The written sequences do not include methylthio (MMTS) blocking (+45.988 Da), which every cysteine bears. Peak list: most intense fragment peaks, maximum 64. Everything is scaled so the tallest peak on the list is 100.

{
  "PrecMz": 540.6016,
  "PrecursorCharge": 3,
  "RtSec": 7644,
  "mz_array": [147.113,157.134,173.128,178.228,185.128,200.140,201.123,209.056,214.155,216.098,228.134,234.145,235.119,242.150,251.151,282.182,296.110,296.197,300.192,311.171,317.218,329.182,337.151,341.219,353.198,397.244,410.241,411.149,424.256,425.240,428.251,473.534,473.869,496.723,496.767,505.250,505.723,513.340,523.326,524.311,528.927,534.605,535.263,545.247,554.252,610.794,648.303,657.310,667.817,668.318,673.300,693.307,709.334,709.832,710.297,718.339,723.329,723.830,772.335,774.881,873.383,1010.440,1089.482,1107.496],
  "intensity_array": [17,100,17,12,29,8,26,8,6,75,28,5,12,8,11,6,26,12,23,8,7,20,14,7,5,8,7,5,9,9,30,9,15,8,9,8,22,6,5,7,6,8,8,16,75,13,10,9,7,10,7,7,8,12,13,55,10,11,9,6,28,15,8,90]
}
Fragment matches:
147.113  y1
157.134  a2
185.128  b2
200.140  int. NL-CO
216.098  int. TN
228.134  int. NL
235.119  int. PH
296.110  y2
311.171  int. LTN-H2O
329.182  int. LTN
496.723  y8-H2O^2
505.723  y8^2
545.247  y9-H2O^2
554.252  y9^2
610.794  y10^2
657.310  y5
667.817  y11^2
668.318  y11^2 M+1
709.334  y12-H2O^2
709.832  y12-NH3^2
718.339  y12^2
772.335  y6
774.881  y13^2
873.383  y7
1010.440  y8
1089.482  y9-H2O
1107.496  y9
Match: ALTNLPHTDFTLCK
How sure: almost certain
Calculated mass: 1618.7847 Da | Precursor error: -1.1 ppm | Intensity explained: 65% | Backbone bonds with an ion: 11 of 13 | Source protein: Eukaryotic translation initiation factor 3 subunit K (Eif3k, Q9DBZ5) | Position in protein: 73-86 | Precursor neutral mass: 1618.783 Da

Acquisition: The origin of the sample is Mus musculus. Experimental condition: strain: TSGFP trophoblast stem cell line; material: trophoblast stem cells; genotype: Tbl1x-3xFlag overexpression; treatment: PD0325901; dose: 3 µM; extract: anti-FLAG co-immunoprecipitation of nuclear extract, on-bead digest; method: Orbitrap Fusion Lumos. Cleavage enzyme: trypsin. The experiment used HCD for fragmentation.